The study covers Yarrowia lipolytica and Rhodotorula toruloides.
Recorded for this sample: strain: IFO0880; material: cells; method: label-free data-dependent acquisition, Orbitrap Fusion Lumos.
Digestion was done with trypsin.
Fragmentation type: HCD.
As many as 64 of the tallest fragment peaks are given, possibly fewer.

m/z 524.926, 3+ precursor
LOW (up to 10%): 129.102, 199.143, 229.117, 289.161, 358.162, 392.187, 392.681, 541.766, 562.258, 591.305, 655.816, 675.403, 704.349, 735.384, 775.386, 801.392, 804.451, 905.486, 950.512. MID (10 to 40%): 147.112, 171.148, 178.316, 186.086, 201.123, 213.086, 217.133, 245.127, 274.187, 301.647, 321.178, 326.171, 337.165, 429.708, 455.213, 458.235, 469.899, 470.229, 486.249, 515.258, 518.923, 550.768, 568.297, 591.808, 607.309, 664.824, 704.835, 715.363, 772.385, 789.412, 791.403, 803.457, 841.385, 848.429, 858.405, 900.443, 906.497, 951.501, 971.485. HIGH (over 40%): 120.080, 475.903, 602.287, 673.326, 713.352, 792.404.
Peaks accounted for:
m/z 475.903: y14+++
m/z 602.287: b5+
m/z 673.326: y7+
m/z 120.080: immonium F
m/z 713.352: y14++
m/z 664.824: y13++
m/z 858.405: y9+
m/z 515.258: y5+
m/z 217.133: a2+
m/z 971.485: b9+
m/z 213.086: internal PD
m/z 900.443: b8+
m/z 455.213: internal PDLE
m/z 337.165: y7++
m/z 715.363: b6+
m/z 201.123: internal DL-CO
m/z 607.309: y12++
m/z 518.923: precursor-H2O+++
m/z 301.647: y6++
m/z 772.385: b7+
m/z 550.768: y11++
m/z 486.249: y10++
m/z 429.708: y9++
m/z 147.112: y1+
m/z 245.127: b2+
m/z 458.235: y4+
m/z 841.385: y9-NH3+
m/z 326.171: internal PDL
m/z 568.297: internal PDLEL
m/z 186.086: internal GQ
m/z 321.178: y3+
m/z 704.835: b14-H2O++
m/z 801.392: y8+
m/z 392.187: y8-H2O++
m/z 392.681: y8-NH3++
m/z 129.102: y1-H2O+
m/z 704.349: y14-H2O++
m/z 229.117: internal DL
m/z 655.816: y13-H2O++
m/z 358.162: internal DLE
m/z 541.766: y11-H2O++
Possible identities:
- FPDLELGQASGHSSK (99%)
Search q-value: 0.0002
Precursor neutral mass: 1571.756 Da